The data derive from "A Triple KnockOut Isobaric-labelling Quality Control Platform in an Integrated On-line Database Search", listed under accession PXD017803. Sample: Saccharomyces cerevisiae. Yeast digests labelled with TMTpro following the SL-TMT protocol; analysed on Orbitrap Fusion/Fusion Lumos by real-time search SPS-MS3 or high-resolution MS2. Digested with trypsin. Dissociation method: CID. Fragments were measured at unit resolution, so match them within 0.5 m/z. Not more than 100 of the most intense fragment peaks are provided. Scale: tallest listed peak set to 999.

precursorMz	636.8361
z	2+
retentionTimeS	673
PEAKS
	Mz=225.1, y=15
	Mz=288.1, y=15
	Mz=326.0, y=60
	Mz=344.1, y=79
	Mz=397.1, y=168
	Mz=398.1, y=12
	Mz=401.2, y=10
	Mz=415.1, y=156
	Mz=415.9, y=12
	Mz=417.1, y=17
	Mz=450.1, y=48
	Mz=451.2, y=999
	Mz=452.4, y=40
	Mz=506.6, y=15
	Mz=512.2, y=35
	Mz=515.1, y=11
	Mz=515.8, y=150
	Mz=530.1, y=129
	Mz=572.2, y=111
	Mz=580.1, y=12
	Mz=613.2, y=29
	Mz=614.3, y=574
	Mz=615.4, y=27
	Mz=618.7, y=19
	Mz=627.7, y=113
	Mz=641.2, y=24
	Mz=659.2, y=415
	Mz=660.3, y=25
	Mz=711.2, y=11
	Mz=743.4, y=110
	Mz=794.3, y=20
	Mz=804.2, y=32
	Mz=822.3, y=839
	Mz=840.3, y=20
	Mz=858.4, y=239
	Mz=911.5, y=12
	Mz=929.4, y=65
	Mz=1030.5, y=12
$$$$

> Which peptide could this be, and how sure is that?
(+42.01)-SLTADEYK(+304.21)
Confidence: 0.99

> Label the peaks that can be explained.
451.2 y1; 822.3 b7; 614.3 y2; 659.2 b6; 858.4 y4; 397.1 b4-H2O; 415.1 b4; 515.8 y6++; 530.1 b5; 627.7 precursor-H2O++; 572.2 y7++; 743.4 y3; 344.1 b3; 929.4 y5; 326.0 b3-H2O; 452.4 y1 iso1; 512.2 b5-H2O; 804.2 b7-H2O; 615.4 y2 iso1; 660.3 b6 iso1; 641.2 b6-H2O; 840.3 y4-H2O; 225.1 b2-H2O; 415.9 b4 iso1

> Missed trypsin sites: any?
Zero missed sites.

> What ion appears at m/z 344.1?
m/z 344.1 is identified as b3, representing the first 3 residues (SLT), charge 1+.

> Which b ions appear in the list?
b3, b4, b5, b6 and b7.